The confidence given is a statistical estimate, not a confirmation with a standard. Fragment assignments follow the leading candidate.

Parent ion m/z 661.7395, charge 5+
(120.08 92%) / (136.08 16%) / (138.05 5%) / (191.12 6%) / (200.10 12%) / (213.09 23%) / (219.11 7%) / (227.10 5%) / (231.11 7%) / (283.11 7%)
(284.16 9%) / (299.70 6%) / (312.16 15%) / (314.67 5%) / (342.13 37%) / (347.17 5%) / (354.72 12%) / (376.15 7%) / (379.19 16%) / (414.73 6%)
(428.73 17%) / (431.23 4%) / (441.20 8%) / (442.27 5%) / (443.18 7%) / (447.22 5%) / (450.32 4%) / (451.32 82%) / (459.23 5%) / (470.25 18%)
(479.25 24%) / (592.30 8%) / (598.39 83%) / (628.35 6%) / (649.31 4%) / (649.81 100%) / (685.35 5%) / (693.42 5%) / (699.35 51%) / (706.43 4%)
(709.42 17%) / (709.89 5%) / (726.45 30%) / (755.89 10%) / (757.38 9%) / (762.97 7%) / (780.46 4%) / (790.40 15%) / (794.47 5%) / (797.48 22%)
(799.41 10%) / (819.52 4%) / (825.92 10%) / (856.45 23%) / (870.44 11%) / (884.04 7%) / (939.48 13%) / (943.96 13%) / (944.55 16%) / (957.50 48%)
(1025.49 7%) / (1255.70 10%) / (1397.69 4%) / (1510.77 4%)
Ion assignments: y1+ +K(tmtpro) (451.32), y2+ +F (598.39), y2++ (299.70), y3+ +Q (726.45), y4+ +A (797.48), y5+ +F (944.55), y8+ +PDV (1255.70), y8++ (628.35), y9++ +Y (709.89), b1+ +(tmtpro)-H (442.27), b3++ +GE (314.67), b4+ +E (757.38), b4++ (379.19), b5+ +V (856.45), b5++ (428.73), b6+ +T (957.50), b6++ (479.25), b8++ +PE (592.30), b9++ +D (649.81), b10+ +V (1397.69), b10++ (699.35), b11+ +L (1510.77), b11++ (755.89), b12++ +S (799.41), b14++ +AA (870.44), b15++ +M(ox) (943.96), b16++ +Y (1025.49), y3-NH3+ (709.42), y4-NH3+ (780.46), b6-H2O+ (939.48), b6-H2O++ (470.25), b12-H2O++ (790.40), b13-H2O++ (825.92), FA-CO internal (191.12), AQ internal (200.10), PD internal (213.09), FA internal (219.11), PE internal (227.10), PDV internal (312.16), PED internal (342.13), FAQ internal (347.17), YPD internal (376.15), PEDV internal (441.20), TPED internal (443.18), PDVF internal (459.23), imm(F) (120.08), imm(Y) (136.08)
Candidates:
* (tmtpro)-HGEEVTPEDVLSAAM(ox)YPDVFAQFK(tmtpro) | 99%
Modifications: a TMTpro tag on the N-terminus, oxidation on M15 and a TMTpro tag on K24
Molecular formula: C137[13C]14H228N30[15N]4O46S
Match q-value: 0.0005
Precursor neutral mass: 3303.661 Da

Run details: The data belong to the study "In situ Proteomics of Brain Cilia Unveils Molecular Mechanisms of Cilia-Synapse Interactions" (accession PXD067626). The material is from Mus musculus. Conditions of this sample: extract: streptavidin-enriched biotinylated proteins; fraction: fraction 8. Proteins were subjected to digestion with trypsin. Fragmentation used: HCD.